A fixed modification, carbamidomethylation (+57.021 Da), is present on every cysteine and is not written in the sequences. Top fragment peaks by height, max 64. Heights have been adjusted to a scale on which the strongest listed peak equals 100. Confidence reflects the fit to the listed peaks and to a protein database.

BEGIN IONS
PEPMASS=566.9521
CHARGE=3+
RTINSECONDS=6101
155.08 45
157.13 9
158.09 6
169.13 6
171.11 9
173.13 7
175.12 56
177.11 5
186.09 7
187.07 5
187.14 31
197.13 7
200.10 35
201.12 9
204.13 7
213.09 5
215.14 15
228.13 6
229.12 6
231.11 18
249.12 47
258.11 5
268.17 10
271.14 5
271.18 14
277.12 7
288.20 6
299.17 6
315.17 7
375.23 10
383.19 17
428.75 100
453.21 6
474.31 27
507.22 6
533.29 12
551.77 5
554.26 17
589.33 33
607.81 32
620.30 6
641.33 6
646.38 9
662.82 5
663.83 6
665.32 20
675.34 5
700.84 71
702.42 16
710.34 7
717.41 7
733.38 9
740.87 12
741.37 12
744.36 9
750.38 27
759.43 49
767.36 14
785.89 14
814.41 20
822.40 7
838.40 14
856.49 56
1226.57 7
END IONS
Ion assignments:
175.12	y1
453.21	y3
554.26	y4
710.34	y6
767.36	y7
838.40	y8
665.32	y12^2+
700.84	y13^2+
750.38	y14^2+
785.89	y15^2+
814.41	y16^2+
200.10	b3
299.17	b4
507.22	b6
620.30	b7
733.38	b8
158.09	y1-NH3
741.37	y14-H2O^2+
271.18	a4
228.13	internal GAV
315.17	internal GGVT
Shortlist:
1) AGAVADILQAGGVTYDR + a sodium ion in place of a proton (+21.982 Da) (site open), 90%
Protein: OmpA domain protein (SPO3576, Q5LMI7)
Species: Ruegeria pomeroyi
Observed mass: 1697.834 Da

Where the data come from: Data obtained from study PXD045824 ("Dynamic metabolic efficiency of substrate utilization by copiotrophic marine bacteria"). The study covers Alteromonas macleodii and Ruegeria pomeroyi DSS-3. Recorded for this sample: strain: DSS-3; material: cells; medium: acetate. Peptides were generated by digestion with trypsin. The instrument used was Orbitrap Fusion.